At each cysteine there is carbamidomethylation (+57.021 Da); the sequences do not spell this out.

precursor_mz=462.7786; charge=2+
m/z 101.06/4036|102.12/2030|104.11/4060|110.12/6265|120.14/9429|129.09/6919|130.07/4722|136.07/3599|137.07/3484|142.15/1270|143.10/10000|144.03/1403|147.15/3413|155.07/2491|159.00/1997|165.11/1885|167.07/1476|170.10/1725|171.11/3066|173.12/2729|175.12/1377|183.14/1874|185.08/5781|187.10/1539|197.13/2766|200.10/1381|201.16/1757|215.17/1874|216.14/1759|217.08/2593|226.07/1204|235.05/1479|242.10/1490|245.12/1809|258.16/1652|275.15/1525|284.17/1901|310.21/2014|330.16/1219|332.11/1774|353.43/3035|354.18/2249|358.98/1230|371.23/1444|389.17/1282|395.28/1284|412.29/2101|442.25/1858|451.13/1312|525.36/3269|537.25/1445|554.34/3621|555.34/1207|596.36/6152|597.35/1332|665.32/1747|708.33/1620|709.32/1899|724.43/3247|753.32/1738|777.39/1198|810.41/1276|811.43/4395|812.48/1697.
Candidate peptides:
1) LSQALQVR[Label:13C(6)15N(4)]: 0.99
Chemical formula: C33[13C]6H71N9[15N]4O12; Error: -0.1 ppm; Share of listed intensity explained: 23%; Protein: Rab GTPase-binding effector protein 2 (RABEP2, Q9H5N1); Location: 531-538; Species: Homo sapiens; Observed mass: 923.543 Da; Order taken from the database: none
Assigned peaks:
m/z 101.06/4036 (unassigned)|102.12/2030 (unassigned)|104.11/4060 (unassigned)|110.12/6265 (unassigned)|120.14/9429 (unassigned)|129.09/6919 (unassigned)|130.07/4722 (unassigned)|136.07/3599 (unassigned)|137.07/3484 (unassigned)|142.15/1270 (unassigned)|143.10/10000 (unassigned)|144.03/1403 (unassigned)|147.15/3413 (unassigned)|155.07/2491 (unassigned)|159.00/1997 (unassigned)|165.11/1885 (unassigned)|167.07/1476 (y_1-H2O)|170.10/1725 (unassigned)|171.11/3066 (unassigned)|173.12/2729 (a_2)|175.12/1377 (unassigned)|183.14/1874 (b_2-H2O)|185.08/5781 (y_1)|187.10/1539 (unassigned)|197.13/2766 (unassigned)|200.10/1381 (unassigned)|201.16/1757 (b_2)|215.17/1874 (unassigned)|216.14/1759 (unassigned)|217.08/2593 (unassigned)|226.07/1204 (unassigned)|235.05/1479 (unassigned)|242.10/1490 (unassigned)|245.12/1809 (unassigned)|258.16/1652 (unassigned)|275.15/1525 (unassigned)|284.17/1901 (y_2)|310.21/2014 (unassigned)|330.16/1219 (unassigned)|332.11/1774 (unassigned)|353.43/3035 (unassigned)|354.18/2249 (unassigned)|358.98/1230 (unassigned)|371.23/1444 (unassigned)|389.17/1282 (unassigned)|395.28/1284 (unassigned)|412.29/2101 (y_3)|442.25/1858 (unassigned)|451.13/1312 (unassigned)|525.36/3269 (y_4)|537.25/1445 (unassigned)|554.34/3621 (unassigned)|555.34/1207 (unassigned)|596.36/6152 (y_5)|597.35/1332 (y_5 M+1)|665.32/1747 (unassigned)|708.33/1620 (unassigned)|709.32/1899 (unassigned)|724.43/3247 (y_6)|753.32/1738 (unassigned)|777.39/1198 (unassigned)|810.41/1276 (unassigned)|811.43/4395 (y_7)|812.48/1697 (y_7 M+1).

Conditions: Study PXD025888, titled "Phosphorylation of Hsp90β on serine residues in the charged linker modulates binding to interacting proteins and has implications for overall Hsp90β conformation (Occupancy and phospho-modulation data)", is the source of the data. The biological source of the sample is Homo sapiens. Instrument of acquisition: Orbitrap Fusion. Fragment m/z values are accurate only to about 0.5.